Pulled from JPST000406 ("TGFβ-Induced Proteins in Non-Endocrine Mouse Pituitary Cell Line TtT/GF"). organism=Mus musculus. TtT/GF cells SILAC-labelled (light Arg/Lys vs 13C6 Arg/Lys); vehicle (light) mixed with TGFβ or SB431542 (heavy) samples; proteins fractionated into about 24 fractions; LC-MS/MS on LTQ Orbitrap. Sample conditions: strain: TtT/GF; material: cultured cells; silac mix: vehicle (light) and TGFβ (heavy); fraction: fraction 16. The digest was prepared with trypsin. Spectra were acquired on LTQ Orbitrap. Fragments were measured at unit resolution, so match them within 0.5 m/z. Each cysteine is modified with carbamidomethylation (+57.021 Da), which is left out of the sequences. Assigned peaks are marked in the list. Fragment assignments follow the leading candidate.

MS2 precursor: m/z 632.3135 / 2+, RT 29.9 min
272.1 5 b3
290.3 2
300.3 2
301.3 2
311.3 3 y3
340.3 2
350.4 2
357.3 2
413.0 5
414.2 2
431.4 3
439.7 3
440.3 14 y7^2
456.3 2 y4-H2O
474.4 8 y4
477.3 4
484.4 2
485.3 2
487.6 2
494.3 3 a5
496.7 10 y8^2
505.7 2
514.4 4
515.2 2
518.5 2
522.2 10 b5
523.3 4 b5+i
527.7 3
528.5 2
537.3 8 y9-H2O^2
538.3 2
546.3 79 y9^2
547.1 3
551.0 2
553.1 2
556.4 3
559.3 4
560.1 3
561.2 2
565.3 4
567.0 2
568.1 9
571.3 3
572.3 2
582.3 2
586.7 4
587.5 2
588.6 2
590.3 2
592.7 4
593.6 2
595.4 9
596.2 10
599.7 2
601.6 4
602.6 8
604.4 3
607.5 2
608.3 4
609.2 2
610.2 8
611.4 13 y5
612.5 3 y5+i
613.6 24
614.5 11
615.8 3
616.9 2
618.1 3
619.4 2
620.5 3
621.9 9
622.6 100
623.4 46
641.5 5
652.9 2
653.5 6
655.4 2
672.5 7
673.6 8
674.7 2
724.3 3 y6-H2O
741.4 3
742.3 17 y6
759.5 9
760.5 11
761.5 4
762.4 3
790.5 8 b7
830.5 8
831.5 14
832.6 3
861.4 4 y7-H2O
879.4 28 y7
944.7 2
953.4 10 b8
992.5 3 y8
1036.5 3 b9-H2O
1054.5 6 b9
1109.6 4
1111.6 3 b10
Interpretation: GDVLHMHYTGK[Label:13C(6)]
Confidence: 0.99
Other possibilities: none found
Modifications: a heavy SILAC label on K11
Share of listed intensity explained: 35%
Bonds covered: 9 of 10
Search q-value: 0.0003
Taxon: Mus musculus
Neutral mass: 1262.612 Da
Order not shown by the fragments: G1-D2